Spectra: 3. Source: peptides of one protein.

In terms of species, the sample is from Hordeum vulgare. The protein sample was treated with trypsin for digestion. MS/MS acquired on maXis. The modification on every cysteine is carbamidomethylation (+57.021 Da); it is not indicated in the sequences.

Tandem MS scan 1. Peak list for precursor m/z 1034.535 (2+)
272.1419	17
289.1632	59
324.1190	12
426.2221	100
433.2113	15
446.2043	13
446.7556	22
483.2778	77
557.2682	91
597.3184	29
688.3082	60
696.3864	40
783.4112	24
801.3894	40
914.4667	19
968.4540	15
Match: FVVHNVSELELLMMHNR
Confidence in the match: 0.99
Fragment annotation:
272.1419	17	unknown
289.1632	59	y2
324.1190	12	unknown
426.2221	100	y3
433.2113	15	unknown
446.2043	13	unknown
446.7556	22	unknown
483.2778	77	b4
557.2682	91	y4
597.3184	29	b5
688.3082	60	y5
696.3864	40	b6
783.4112	24	b7
801.3894	40	y6
914.4667	19	y7
968.4540	15	unknown

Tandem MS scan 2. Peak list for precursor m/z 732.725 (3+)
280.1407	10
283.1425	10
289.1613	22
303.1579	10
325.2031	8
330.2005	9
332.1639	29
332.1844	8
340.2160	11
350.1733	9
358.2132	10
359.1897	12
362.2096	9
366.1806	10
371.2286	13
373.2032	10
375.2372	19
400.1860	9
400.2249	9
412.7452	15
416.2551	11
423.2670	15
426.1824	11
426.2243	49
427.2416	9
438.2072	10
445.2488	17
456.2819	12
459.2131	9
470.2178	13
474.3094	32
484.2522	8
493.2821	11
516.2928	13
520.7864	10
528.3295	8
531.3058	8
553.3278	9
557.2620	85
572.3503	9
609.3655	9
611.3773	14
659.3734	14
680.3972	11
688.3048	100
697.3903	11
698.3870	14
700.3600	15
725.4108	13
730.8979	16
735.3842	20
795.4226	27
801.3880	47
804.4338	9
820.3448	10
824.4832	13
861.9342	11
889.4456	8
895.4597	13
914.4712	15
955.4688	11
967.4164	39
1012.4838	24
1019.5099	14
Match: KFVVHNVSELELLMMHNR
Confidence in the match: 0.99
Fragment annotation:
280.1407	10	unknown
283.1425	10	unknown
289.1613	22	y2
303.1579	10	unknown
325.2031	8	unknown
330.2005	9	unknown
332.1639	29	unknown
332.1844	8	unknown
340.2160	11	unknown
350.1733	9	unknown
358.2132	10	b3-17
359.1897	12	unknown
362.2096	9	unknown
366.1806	10	unknown
371.2286	13	unknown
373.2032	10	unknown
375.2372	19	b3
400.1860	9	unknown
400.2249	9	unknown
412.7452	15	b7^2
416.2551	11	unknown
423.2670	15	unknown
426.1824	11	unknown
426.2243	49	y3
427.2416	9	unknown
438.2072	10	unknown
445.2488	17	unknown
456.2819	12	unknown
459.2131	9	internal-SELE
470.2178	13	unknown
474.3094	32	b4
484.2522	8	unknown
493.2821	11	unknown
516.2928	13	unknown
520.7864	10	b9^2
528.3295	8	unknown
531.3058	8	unknown
553.3278	9	unknown
557.2620	85	y4
572.3503	9	unknown
609.3655	9	unknown
611.3773	14	b5
659.3734	14	unknown
680.3972	11	unknown
688.3048	100	y5
697.3903	11	unknown
698.3870	14	b12^2
700.3600	15	unknown
725.4108	13	b6
730.8979	16	unknown
735.3842	20	unknown
795.4226	27	unknown
801.3880	47	y6
804.4338	9	unknown
820.3448	10	unknown
824.4832	13	b7
861.9342	11	y14^2
889.4456	8	unknown
895.4597	13	unknown
914.4712	15	y7
955.4688	11	unknown
967.4164	39	unknown
1012.4838	24	unknown
1019.5099	14	unknown

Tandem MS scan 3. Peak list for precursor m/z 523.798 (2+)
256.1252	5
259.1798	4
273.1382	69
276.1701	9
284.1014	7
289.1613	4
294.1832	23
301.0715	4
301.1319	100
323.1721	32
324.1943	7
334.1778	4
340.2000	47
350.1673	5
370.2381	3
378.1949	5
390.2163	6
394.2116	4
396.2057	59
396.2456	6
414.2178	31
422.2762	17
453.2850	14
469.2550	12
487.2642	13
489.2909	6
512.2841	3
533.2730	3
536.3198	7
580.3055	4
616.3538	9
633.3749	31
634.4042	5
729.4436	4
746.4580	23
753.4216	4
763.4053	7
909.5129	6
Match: HYLPNKFK
Confidence in the match: 0.99
Fragment annotation:
256.1252	5	unknown
259.1798	4	unknown
273.1382	69	a2
276.1701	9	y2-18
284.1014	7	unknown
289.1613	4	unknown
294.1832	23	y2
301.0715	4	unknown
301.1319	100	b2
323.1721	32	unknown
324.1943	7	unknown
334.1778	4	unknown
340.2000	47	internal-PNK
350.1673	5	unknown
370.2381	3	unknown
378.1949	5	unknown
390.2163	6	internal-NKF
394.2116	4	unknown
396.2057	59	b3-18
396.2456	6	unknown
414.2178	31	b3
422.2762	17	y3
453.2850	14	internal-LPNK
469.2550	12	unknown
487.2642	13	unknown
489.2909	6	unknown
512.2841	3	unknown
533.2730	3	unknown
536.3198	7	y4
580.3055	4	unknown
616.3538	9	y5-17
633.3749	31	y5
634.4042	5	unknown
729.4436	4	y6-17
746.4580	23	y6
753.4216	4	unknown
763.4053	7	unknown
909.5129	6	y7

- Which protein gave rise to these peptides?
  Predicted protein (F2EJZ0).

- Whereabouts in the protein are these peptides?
  HYLPNKFK (66-73), KFVVHNVSELELLMMHNR (74-91), FVVHNVSELELLMMHNR (75-91).

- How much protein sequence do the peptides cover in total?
  Coverage: 26 of 133 residues, 20%.